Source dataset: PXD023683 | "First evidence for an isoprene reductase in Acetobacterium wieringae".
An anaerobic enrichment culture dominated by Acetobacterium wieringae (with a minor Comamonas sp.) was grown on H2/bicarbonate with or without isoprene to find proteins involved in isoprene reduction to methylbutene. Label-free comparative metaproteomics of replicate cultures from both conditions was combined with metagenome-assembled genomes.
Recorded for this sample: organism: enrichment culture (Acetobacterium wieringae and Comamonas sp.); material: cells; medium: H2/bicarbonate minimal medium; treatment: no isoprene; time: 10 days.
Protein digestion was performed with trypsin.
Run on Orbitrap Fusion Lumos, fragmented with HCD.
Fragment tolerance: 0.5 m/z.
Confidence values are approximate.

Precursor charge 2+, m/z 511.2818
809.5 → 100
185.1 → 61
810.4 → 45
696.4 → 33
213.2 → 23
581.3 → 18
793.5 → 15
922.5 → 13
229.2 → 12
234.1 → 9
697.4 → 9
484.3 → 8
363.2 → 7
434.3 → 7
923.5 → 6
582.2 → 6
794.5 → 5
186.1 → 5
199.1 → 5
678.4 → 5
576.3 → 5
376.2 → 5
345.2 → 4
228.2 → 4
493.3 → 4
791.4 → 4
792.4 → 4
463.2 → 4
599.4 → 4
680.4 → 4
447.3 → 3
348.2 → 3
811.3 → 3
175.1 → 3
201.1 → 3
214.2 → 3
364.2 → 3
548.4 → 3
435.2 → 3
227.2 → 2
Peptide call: VILDFAESK [0.99]
PTMs: none
Mass error: -0.1 ppm
Intensity explained: 77%
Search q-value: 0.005
Precursor neutral mass: 1020.549 Da
Assigned peaks: [(185.1, "a2"), (213.2, "b2"), (234.1, "y2"), (345.2, "y3-H2O"), (363.2, "y3"), (434.3, "y4"), (435.2, "y4 13C"), (581.3, "y5"), (582.2, "y5 13C"), (678.4, "y6-H2O"), (696.4, "y6"), (697.4, "y6 13C"), (791.4, "y7-H2O"), (809.5, "y7"), (810.4, "y7 13C"), (922.5, "y8"), (923.5, "y8 13C")]